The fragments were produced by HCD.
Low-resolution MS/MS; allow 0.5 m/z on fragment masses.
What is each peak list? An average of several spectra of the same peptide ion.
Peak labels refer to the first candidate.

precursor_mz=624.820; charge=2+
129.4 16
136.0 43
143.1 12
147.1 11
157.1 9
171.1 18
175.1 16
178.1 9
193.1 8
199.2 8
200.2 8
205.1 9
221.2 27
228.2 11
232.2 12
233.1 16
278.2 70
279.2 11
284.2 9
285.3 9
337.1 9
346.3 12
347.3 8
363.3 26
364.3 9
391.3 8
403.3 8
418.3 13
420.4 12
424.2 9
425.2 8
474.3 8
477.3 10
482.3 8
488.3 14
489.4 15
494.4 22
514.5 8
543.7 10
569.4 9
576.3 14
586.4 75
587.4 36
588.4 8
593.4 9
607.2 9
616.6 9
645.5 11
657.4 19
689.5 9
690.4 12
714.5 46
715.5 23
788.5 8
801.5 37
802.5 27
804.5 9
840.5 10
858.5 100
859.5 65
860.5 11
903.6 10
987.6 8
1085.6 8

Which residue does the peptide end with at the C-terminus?
Arginine [R].

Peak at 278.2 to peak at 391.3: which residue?
Observed 113.1, residue mass 113.1, matched to leucine or isoleucine (L/I).

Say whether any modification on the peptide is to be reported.
Modifications to report: none.

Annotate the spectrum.
175.1: y1 | 193.1: a2 | 221.2: b2 | 232.2: y2 | 278.2: b3 | 363.3: a4 | 391.3: b4 | 418.3: y4 | 420.4: a5 | 489.4: y5 | 543.7: y13 2+ | 586.4: y6 | 587.4: y6 isotope | 645.5: b8-H2O | 657.4: y7 | 714.5: y8 | 715.5: y8 isotope | 801.5: y9 | 840.5: y10-H2O | 858.5: y10 | 859.5: y10 isotope | 1085.6: y13

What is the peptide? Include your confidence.
YGGLGSGAPASVGR
Confidence: confident
Next best: nothing close

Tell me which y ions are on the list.
y1, y2, y4, y5, y6, y7, y8, y9, y10 and y13.

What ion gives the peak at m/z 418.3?
The signal at m/z 418.3 corresponds to y4, namely the last 4 residues (SVGR), charge 1+.

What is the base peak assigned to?
The signal at m/z 858.5 corresponds to y10, namely the last 10 residues (GSGAPASVGR), charge 1+.

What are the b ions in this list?
b2, b3 and b4.